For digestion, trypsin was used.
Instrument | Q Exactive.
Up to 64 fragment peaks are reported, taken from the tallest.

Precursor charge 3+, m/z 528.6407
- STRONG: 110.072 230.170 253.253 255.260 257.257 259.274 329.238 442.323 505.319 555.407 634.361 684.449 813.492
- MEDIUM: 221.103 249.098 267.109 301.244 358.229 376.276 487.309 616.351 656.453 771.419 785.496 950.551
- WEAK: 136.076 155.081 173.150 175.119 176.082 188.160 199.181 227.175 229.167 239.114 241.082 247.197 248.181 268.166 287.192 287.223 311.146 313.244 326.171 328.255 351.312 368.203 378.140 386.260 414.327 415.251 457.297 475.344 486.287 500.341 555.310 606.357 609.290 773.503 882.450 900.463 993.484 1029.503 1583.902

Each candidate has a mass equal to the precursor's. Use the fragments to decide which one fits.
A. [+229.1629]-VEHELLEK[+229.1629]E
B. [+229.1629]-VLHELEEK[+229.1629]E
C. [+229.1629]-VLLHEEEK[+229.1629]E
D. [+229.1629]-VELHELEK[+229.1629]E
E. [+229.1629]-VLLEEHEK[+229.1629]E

E; [+229.1629]-VLLEEHEK[+229.1629]E.

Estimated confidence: secure, 99%
Assigned peaks: imm. H = 110.072 | internal-LL-CO = 199.181 | internal-LL = 227.175 | whole tag = 230.170 | internal-EH-CO = 239.114 | internal-EH-H2O = 249.098 | internal-EH = 267.109 | a1 = 301.244 | b1 = 329.238 | a2 = 414.327 | b2 = 442.323 | y2-H2O = 487.309 | y2 = 505.319 | b3 = 555.407 | y3-H2O = 616.351 | y3 = 634.361 | a4 = 656.453 | b4 = 684.449 | y4 = 771.419 | a5 = 785.496 | b5 = 813.492 | y5-H2O = 882.450 | y5 = 900.463 | b6 = 950.551 | y6 = 1029.503 | precursor = 1583.902